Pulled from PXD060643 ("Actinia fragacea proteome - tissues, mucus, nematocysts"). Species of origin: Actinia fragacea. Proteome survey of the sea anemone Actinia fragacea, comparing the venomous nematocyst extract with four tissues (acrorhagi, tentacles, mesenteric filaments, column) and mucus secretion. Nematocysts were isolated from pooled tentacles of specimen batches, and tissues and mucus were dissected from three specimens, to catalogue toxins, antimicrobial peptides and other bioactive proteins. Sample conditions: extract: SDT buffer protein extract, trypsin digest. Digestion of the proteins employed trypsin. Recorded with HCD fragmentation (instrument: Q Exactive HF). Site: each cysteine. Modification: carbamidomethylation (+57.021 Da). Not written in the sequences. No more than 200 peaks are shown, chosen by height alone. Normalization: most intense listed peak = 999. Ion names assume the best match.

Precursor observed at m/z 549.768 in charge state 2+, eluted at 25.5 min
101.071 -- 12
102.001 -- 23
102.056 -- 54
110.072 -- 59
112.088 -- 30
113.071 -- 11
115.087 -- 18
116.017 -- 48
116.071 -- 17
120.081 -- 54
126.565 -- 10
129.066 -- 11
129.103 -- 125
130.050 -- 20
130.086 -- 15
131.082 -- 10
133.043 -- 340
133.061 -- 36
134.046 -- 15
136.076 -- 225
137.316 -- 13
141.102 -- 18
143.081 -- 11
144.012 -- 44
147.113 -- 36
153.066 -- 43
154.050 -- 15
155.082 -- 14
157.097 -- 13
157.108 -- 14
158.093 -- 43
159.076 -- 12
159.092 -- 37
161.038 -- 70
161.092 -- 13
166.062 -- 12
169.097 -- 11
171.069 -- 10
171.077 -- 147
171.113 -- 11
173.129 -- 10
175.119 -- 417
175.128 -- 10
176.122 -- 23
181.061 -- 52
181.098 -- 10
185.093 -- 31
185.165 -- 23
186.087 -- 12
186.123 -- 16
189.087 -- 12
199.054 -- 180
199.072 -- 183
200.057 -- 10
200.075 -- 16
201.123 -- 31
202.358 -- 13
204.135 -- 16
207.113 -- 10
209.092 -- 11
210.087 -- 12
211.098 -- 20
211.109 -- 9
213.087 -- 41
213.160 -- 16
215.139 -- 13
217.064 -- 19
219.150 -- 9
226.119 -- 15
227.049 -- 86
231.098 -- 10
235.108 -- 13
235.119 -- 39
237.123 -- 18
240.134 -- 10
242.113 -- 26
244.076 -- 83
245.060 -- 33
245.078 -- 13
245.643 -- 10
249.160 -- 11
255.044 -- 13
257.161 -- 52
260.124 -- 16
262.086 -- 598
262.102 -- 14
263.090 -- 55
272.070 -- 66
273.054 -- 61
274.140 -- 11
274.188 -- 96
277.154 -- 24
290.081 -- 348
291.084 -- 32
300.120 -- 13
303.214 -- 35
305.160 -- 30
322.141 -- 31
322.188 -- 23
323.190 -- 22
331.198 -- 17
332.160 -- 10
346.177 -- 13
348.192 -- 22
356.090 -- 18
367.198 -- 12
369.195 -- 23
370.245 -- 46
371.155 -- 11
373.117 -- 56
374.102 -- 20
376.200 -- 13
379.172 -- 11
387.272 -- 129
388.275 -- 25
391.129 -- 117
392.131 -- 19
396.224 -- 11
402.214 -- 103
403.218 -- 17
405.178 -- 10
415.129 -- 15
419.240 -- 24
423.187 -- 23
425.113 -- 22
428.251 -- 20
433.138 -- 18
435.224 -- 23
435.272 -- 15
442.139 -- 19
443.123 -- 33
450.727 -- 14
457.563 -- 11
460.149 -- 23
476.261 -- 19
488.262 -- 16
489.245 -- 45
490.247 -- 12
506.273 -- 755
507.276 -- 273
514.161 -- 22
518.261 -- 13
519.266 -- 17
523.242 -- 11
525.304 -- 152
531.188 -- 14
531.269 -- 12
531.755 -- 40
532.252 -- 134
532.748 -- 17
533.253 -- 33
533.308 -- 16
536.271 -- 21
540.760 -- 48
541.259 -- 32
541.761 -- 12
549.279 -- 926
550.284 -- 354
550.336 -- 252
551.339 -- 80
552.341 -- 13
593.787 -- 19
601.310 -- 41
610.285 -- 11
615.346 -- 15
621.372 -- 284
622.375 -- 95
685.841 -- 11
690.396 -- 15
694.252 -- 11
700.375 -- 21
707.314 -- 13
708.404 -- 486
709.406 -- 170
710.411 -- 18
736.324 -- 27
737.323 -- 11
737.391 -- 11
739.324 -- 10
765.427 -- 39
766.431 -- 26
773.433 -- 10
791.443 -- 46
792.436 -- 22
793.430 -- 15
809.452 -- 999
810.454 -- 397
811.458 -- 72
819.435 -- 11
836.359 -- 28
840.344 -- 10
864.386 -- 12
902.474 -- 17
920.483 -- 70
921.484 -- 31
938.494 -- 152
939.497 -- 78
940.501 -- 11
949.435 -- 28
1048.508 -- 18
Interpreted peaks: 175.119 y1 +R; 274.188 y2 +V; 387.272 y3 +L; 621.372 y5 +AY; 708.404 y6 +S; 809.452 y7 +T; 938.494 y8 +E; 290.081 b2 +CE; 391.129 b3 +T; 157.108 y1-H2O; 158.093 y1-NH3; 257.161 y2-NH3; 370.245 y3-NH3; 533.308 y4-NH3; 690.396 y6-H2O; 791.443 y7-H2O; 396.224 y7-H2O++; 920.483 y8-H2O; 272.070 b2-H2O; 373.117 b3-H2O; 460.149 b4-H2O; 531.188 b5-H2O; 694.252 b6-H2O; 133.043 a1; 262.086 a2; 540.760 prec-H2O++; 131.082 internal-SA-CO; 159.076 internal-SA; 161.092 internal-TS-CO; 171.077 internal-TS-H2O; 185.165 internal-LV-CO; 189.087 internal-TS; 207.113 internal-AY-CO; 213.087 internal-ET-H2O; 213.160 internal-LV; 231.098 internal-ET; 235.108 internal-AY; 242.113 internal-TSA-H2O; 249.160 internal-YL-CO; 260.124 internal-TSA; 277.154 internal-YL; 322.141 internal-SAY; 348.192 internal-AYL; 423.187 internal-TSAY; 435.224 internal-SAYL; 102.056 imm(E); 112.088 imm(R-NH3); 136.076 imm(Y); 134.046 a1 13C; 176.122 y1 13C; 263.090 a2 13C; 291.084 b2 13C; 388.275 y3 13C; 392.131 b3 13C; 541.259 prec-H2O++ 13C; 541.761 prec-H2O++ 13C2; 622.375 y5 13C; 709.406 y6 13C; 710.411 y6 13C2; 810.454 y7 13C; 811.458 y7 13C2; 921.484 y8-H2O 13C; 939.497 y8 13C; 940.501 y8 13C2
Match: CETSAYLVR - 0.99
Molecular formula: C46H75N13O16S
Monoisotopic mass: 1097.5175 Da
Backbone bonds with an ion: 7 of 8
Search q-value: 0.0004